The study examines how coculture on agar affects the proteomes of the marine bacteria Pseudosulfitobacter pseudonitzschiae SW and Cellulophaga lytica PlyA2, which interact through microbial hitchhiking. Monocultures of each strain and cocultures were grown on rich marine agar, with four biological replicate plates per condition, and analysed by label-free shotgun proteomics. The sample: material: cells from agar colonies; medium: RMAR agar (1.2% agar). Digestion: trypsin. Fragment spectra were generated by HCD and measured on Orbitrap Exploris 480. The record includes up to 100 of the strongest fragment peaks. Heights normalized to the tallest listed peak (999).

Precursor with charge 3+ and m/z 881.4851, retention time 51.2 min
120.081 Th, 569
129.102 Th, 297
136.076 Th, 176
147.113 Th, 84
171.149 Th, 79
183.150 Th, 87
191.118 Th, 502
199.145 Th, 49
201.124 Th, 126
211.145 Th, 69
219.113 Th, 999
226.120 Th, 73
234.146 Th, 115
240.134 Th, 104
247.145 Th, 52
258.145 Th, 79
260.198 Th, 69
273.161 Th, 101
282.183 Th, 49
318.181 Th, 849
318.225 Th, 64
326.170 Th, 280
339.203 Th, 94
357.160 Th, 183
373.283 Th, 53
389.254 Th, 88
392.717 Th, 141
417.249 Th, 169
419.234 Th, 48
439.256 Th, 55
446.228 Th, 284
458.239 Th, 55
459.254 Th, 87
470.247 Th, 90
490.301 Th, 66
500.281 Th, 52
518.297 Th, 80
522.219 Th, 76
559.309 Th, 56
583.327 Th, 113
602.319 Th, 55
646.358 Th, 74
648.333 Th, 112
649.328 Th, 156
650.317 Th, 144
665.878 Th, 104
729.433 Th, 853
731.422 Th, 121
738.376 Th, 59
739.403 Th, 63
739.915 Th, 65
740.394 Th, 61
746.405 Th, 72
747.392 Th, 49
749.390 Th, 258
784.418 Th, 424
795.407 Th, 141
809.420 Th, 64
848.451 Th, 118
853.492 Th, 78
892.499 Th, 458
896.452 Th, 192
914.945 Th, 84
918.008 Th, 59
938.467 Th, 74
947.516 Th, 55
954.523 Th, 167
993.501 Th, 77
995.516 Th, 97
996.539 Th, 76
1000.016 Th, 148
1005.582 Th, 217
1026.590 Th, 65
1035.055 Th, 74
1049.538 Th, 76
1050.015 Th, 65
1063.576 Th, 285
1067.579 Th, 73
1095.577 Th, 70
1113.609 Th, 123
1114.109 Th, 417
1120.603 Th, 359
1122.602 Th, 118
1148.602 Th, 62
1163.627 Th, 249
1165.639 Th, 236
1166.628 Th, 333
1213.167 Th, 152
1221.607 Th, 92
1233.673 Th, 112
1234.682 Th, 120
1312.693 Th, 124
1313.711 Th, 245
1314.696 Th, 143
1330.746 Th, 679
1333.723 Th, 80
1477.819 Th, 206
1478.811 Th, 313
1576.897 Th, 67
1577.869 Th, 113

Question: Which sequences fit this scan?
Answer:
  AFVVTGAYEKVFPLDIYPMQLLK (prob. 0.99)

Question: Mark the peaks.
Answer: 120.081 -> Imm-F, 129.102 -> y1-H2O, 136.076 -> Imm-Y, 147.113 -> y1, 171.149 -> int VV-CO, 183.150 -> int PL-CO, 191.118 -> a2, 199.145 -> int VV, 201.124 -> int VT, 211.145 -> int PL, 219.113 -> b2, 240.134 -> int EK-H2O, 247.145 -> int FV, 258.145 -> int EK, 260.198 -> y2, 318.181 -> b3, 326.170 -> int PLD, 357.160 -> int PMQ, 373.283 -> y3, 389.254 -> a4, 417.249 -> b4, 439.256 -> int PLDI, 470.247 -> int PMQL, 490.301 -> a5, 500.281 -> b5-H2O, 518.297 -> b5, 583.327 -> b11 2+, 602.319 -> int PLDIY, 646.358 -> b7, 648.333 -> b12-NH3 2+, 665.878 -> y11 2+, 729.433 -> y6, 739.403 -> y12 2+, 809.420 -> b8, 892.499 -> y7, 938.467 -> b9, 1005.582 -> y8, 1049.538 -> b10-NH3, 1113.609 -> y19 2+, 1120.603 -> y9, 1148.602 -> b11-NH3, 1165.639 -> b11, 1312.693 -> b12, 1313.711 -> y11-NH3, 1330.746 -> y11, 1477.819 -> y12, 1478.811 -> y12 isotope, 1576.897 -> y13

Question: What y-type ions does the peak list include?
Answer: y1, y2, y3, y6, y7, y8, y9, y11, y12, y13 and y19.

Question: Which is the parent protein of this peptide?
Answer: Na(+)-translocating NADH-quinone reductase subunit A (nqrA, F0RB65, Cellulophaga lytica), residues 375 to 397.

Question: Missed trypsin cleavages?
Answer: 1, located after K10.

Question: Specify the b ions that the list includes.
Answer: b2, b3, b4, b5, b7, b8, b9, b11 and b12.